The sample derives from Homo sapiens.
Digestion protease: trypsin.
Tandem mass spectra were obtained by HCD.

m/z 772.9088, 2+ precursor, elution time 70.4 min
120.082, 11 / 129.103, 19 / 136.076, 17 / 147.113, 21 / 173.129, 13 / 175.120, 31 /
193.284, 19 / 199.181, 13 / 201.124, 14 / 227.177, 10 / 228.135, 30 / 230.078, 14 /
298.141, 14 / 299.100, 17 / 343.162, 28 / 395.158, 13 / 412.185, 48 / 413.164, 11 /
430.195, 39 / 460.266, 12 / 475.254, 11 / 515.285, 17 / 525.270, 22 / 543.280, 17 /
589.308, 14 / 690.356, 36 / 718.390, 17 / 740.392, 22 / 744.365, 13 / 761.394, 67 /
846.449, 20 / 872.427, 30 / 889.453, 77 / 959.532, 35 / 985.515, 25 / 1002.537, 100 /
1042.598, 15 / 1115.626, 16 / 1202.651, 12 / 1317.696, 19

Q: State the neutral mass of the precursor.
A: 1543.803 Da, obtained as 2 × (m/z − 1.00728).

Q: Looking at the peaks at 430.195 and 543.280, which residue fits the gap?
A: Taking the difference yields 113.085, in agreement with leucine or isoleucine (L/I), residue mass 113.084.

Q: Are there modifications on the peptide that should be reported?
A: Yes. To be listed: citrullination on R12.

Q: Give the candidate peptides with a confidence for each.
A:
* LNDSILQATEQR(cit)R: high, 98%

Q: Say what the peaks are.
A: int(SI-CO) = 173.129, y1+ = 175.120, int(IL-CO) = 199.181, int(SI) = 201.124, int(IL) = 227.177, b2+ = 228.135, int(ND) = 230.078, b3+ = 343.162, b4-H2O+ = 412.185, b4-NH3+ = 413.164, b4+ = 430.195, y3+ = 460.266, a5+ = 515.285, b5-H2O+ = 525.270, b5+ = 543.280, y4+ = 589.308, y5+ = 690.356, y6-NH3+ = 744.365, y6+ = 761.394, y7-NH3+ = 872.427, y7+ = 889.453, y8-NH3+ = 985.515, y8+ = 1002.537, y9+ = 1115.626, y10+ = 1202.651

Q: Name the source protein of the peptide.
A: Desmoplakin (DSP, P15924), residues 1256 to 1268.

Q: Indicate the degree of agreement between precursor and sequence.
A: Calculation gives m/z 772.9050, hence an error of +4.9 ppm.